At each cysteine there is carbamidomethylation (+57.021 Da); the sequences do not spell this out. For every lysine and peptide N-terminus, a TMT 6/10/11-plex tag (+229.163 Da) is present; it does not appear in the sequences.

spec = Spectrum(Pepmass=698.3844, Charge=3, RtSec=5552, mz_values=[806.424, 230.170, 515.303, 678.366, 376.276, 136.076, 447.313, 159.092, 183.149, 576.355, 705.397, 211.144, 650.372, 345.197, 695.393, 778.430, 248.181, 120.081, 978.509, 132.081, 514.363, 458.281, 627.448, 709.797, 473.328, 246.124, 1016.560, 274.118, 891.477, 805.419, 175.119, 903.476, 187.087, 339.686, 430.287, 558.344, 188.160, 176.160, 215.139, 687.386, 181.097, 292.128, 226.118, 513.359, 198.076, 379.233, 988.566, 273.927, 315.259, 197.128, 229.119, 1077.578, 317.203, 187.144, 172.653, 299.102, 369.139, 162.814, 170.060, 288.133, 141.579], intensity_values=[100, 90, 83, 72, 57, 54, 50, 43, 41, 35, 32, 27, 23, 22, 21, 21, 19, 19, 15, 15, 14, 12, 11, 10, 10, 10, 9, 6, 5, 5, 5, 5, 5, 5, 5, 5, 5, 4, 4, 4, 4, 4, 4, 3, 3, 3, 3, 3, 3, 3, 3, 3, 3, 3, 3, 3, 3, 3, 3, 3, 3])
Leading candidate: DLGYQPLVSWEEAK (prob. 99%)
Chemical formula: C91[13C]8H151N19[15N]2O28
Precursor mass error: +3.2 ppm
Intensity explained: 81%
Cleavages seen: 13 of 13
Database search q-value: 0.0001
Order taken from the database: none
Annotated peaks: 376.276 [y1], 447.313 [y2], 576.355 [y3], 705.397 [y4], 891.477 [y5], 978.509 [y6], 1077.578 [y7], 345.197 [b1], 458.281 [b2], 515.303 [b3], 678.366 [b4], 806.424 [b5], 903.476 [b6], 1016.560 [b7], 558.344 [y3-H2O], 687.386 [y4-H2O], 317.203 [a1], 430.287 [a2], 650.372 [a4], 778.430 [a5], 988.566 [a7], 183.149 [int PL-CO], 211.144 [int PL], 226.118 [int QP], 246.124 [int SW-CO], 274.118 [int SW], 292.128 [int YQ], 136.076 [immonium Y], 159.092 [immonium W], 230.170 [tag ion]

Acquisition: Sample origin: Mus musculus. Protease used: trypsin. Analysis was carried out on Q Exactive HF.